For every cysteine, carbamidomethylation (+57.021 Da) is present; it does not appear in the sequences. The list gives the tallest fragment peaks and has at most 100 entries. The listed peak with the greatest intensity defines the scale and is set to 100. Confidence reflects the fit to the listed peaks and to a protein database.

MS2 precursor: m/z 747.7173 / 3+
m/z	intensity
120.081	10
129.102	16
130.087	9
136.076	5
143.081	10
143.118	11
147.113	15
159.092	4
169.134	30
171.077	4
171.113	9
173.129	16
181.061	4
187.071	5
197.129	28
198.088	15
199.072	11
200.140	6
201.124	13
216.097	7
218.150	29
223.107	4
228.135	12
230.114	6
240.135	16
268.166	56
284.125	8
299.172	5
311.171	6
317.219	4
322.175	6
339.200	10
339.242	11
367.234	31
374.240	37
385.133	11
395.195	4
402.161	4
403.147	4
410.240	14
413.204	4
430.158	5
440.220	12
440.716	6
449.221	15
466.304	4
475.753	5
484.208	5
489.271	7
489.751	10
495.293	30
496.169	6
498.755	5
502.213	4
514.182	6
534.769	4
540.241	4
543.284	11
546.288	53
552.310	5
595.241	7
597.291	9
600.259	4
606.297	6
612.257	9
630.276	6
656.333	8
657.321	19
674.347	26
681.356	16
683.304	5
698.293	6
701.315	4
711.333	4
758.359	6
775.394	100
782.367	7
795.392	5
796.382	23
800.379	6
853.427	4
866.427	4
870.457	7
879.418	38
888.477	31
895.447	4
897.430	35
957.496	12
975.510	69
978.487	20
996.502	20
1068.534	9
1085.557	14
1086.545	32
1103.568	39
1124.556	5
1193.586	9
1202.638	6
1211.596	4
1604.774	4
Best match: no reliable match
Neutral mass: 2240.130 Da

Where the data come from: The sample was taken from Homo sapiens. Serum diluted in 8 M urea, reduced (DTT), alkylated (IAA), trypsin digested, SepPak desalted; 500 ng on EASY-nLC 1200 with 40 cm C18 column, Q Exactive HF, data-dependent top-15 HCD. The sample: material: cord blood serum; clinical group: HLA-conferred type 1 diabetes risk; time: birth. Peptides were produced with trypsin as the protease. Peptides were fragmented with HCD and the spectra were recorded on Q Exactive HF.